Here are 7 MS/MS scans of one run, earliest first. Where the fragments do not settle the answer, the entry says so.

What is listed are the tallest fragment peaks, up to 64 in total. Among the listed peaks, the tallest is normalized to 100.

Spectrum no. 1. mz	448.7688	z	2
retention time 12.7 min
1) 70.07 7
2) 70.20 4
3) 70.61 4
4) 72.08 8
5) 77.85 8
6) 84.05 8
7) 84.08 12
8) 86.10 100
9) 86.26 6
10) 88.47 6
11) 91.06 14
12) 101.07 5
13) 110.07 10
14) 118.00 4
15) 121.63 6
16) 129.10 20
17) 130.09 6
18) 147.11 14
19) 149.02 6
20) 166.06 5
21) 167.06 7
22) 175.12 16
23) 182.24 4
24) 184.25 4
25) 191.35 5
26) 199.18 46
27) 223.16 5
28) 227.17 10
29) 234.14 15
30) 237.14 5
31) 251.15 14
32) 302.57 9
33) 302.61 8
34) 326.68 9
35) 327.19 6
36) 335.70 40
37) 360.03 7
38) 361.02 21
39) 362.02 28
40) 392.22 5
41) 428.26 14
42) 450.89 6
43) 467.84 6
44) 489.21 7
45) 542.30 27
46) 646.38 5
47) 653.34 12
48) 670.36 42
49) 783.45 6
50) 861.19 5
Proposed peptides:
  IIQNGPVR (0.99)
Source protein: Uncharacterized protein (ASPBRDRAFT_256920, A0A1L9V2R8)
Taxon: Aspergillus brasiliensis
Labelled peaks: 70.07: imm P, 72.08: imm V, 84.05: imm Q-17, 86.10: imm L/I, 101.07: imm Q, 175.12: y1, 199.18: a2, 227.17: b2, 392.22: y7^2, 428.26: y4, 542.30: y5, 653.34: y6-17, 670.36: y6, 783.45: y7

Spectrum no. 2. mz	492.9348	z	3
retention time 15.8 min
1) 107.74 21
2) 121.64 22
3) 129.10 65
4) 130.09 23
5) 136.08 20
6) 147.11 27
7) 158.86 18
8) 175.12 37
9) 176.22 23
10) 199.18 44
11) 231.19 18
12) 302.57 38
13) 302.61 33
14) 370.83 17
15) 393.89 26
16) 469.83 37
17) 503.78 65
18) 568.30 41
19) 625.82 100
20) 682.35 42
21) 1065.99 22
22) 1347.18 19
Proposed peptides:
  LLDEPERHQIAR (0.90)
Source protein: Transcription elongation factor Spt6 (ASPBRDRAFT_168088, A0A1L9V3E8)
Taxon: Aspergillus brasiliensis
Labelled peaks: 175.12: y1, 199.18: a2, 503.78: y8^2, 568.30: b5, 625.82: y10^2, 682.35: y11^2

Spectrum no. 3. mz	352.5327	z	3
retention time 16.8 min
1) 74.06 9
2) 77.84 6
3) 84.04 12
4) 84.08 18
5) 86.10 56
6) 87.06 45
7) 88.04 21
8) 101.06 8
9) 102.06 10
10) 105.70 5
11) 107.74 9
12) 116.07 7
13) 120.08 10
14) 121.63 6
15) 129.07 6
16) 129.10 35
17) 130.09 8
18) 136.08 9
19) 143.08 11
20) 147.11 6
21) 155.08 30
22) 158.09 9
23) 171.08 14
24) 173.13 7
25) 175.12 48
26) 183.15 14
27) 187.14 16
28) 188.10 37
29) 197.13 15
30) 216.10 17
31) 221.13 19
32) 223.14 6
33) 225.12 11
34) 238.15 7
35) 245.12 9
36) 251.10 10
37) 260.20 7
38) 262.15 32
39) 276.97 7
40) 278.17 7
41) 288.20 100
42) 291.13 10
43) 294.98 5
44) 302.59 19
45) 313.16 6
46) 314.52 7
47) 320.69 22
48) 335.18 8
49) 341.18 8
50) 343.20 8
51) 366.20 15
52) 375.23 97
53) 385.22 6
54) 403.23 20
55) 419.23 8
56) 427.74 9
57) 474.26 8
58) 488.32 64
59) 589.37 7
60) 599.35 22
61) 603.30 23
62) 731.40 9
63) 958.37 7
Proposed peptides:
  NPLKEADIR (0.99)
Source protein: Nephrocystin 3-like N-terminal domain-containing protein (ASPBRDRAFT_211648, A0A1L9U3L0)
Taxon: Aspergillus brasiliensis
Labelled peaks: 84.04: imm E-18, 84.08: imm K-17, 86.10: imm L/I, 87.06: a1, 88.04: imm D, 102.06: imm E, 158.09: y1-17, 175.12: y1, 288.20: y2, 314.52: y8^3, 366.20: y6^2, 385.22: y3-18, 403.23: y3, 474.26: y4, 603.30: y5, 731.40: y6

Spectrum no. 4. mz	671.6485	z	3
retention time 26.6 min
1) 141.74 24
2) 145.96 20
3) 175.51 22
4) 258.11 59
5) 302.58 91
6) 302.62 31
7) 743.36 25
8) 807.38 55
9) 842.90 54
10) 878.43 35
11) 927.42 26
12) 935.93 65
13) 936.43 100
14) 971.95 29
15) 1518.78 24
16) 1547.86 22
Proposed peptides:
  AADAAQYREEFEAEREK (0.90)
Source protein: MICOS complex subunit MIC60 (ASPBRDRAFT_75860, A0A1L9UHW4)
Taxon: Aspergillus brasiliensis
Labelled peaks: 258.11: b3, 743.36: y11^2, 807.38: y12^2, 842.90: y13^2, 878.43: y14^2, 927.42: y15-17^2, 935.93: y15^2, 936.43: y15^2+i

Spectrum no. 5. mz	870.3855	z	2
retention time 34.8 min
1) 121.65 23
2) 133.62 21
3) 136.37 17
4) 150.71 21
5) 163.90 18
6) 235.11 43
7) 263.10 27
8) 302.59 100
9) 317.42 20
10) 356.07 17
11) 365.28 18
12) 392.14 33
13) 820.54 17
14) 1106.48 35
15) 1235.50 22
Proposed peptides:
  DFELEESEEEKAER (0.60)
Labelled peaks: 235.11: a2, 263.10: b2, 392.14: b3, 1106.48: y9

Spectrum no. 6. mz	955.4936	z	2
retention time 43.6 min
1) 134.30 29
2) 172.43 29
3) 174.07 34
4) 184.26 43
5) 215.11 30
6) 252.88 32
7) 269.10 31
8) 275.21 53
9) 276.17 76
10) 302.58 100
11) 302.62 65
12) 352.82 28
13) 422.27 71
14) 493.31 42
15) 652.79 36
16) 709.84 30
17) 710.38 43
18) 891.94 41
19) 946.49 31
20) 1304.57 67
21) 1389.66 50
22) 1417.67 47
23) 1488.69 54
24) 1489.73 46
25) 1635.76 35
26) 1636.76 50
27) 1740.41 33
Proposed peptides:
  LFDDLGRDNSGNIAFKK (0.90)
Source protein: Uncharacterized protein (ASPBRDRAFT_119451, A0A1L9USW0)
Taxon: Aspergillus brasiliensis
Labelled peaks: 275.21: y2, 422.27: y3, 493.31: y4, 652.79: b12^2, 710.38: y13^2, 946.49: precursor-18^2, 1304.57: b12, 1417.67: b13, 1488.69: b14, 1635.76: b15, 1636.76: b15+i

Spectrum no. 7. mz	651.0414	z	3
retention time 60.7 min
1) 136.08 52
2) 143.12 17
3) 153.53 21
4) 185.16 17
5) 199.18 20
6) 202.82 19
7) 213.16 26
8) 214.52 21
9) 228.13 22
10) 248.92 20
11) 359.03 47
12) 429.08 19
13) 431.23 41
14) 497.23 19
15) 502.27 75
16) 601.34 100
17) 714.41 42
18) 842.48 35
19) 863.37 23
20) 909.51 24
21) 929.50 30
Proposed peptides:
  GPLKLNTANLSQIVAAGAGR (0.90)
Source protein: Mannitol 2-dehydrogenase (ASPBRDRAFT_197155, A0A1L9UFL0)
Taxon: Aspergillus brasiliensis
Labelled peaks: 185.16: internal IV-28, 213.16: internal IV, 228.13: internal LN, 431.23: y5, 502.27: y6, 601.34: y7, 714.41: y8, 842.48: y9, 909.51: b9, 929.50: y10

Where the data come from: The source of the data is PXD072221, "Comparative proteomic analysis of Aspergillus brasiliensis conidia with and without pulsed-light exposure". This one is from Aspergillus brasiliensis CBS 101740. The digestion used trypsin. The mass spectrometer used for acquisition was Q Exactive HF.